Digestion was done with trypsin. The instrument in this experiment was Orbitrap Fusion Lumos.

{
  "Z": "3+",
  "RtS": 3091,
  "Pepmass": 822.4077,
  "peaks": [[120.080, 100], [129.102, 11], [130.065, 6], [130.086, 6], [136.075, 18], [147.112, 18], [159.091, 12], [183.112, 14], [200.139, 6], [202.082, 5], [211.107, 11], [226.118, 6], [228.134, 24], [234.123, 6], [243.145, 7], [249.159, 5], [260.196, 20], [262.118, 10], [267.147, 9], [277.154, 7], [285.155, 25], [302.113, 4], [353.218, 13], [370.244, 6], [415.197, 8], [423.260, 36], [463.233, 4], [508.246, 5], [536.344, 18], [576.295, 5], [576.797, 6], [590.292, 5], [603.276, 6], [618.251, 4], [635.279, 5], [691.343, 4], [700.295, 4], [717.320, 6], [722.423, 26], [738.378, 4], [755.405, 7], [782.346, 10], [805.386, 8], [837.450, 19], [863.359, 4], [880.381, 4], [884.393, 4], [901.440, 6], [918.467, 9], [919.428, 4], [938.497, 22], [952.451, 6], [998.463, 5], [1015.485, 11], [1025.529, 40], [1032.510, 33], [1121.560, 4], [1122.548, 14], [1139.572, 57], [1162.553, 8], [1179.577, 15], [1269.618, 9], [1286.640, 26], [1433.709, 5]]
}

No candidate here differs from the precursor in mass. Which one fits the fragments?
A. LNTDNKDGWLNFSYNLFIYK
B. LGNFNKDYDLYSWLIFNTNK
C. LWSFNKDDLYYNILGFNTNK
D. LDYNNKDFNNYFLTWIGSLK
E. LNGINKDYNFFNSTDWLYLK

E, i.e. LNGINKDYNFFNSTDWLYLK. b and y ions matched in the spectrum: 3 for A, 3 for B, 1 for C, 2 for D and 18 for E.

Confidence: 0.99
Identified fragments:
120.080 → imm F
129.102 → y1-H2O
130.086 → y1-NH3
136.075 → imm Y
147.112 → y1
159.091 → imm W
200.139 → a2
202.082 → int(NS)
211.107 → b2-NH3
228.134 → b2
234.123 → int(NF-CO)
243.145 → int(NK)
249.159 → int(LY-CO)
260.196 → y2
262.118 → int(NF)
267.147 → b3-H2O
277.154 → int(LY)
285.155 → b3
302.113 → int(DW)
415.197 → int(DWL)
423.260 → y3
463.233 → int(WLY)
508.246 → b9-NH3 2+
536.344 → y4
590.292 → b10 2+
722.423 → y5
738.378 → b7-NH3
755.405 → b7
837.450 → y6
901.440 → b8-NH3
918.467 → b8
938.497 → y7
1015.485 → b9-NH3
1025.529 → y8
1032.510 → b9
1121.560 → y9-H2O
1122.548 → y9-NH3
1139.572 → y9
1162.553 → b10-NH3
1179.577 → b10
1269.618 → y10-NH3
1286.640 → y10
1433.709 → y11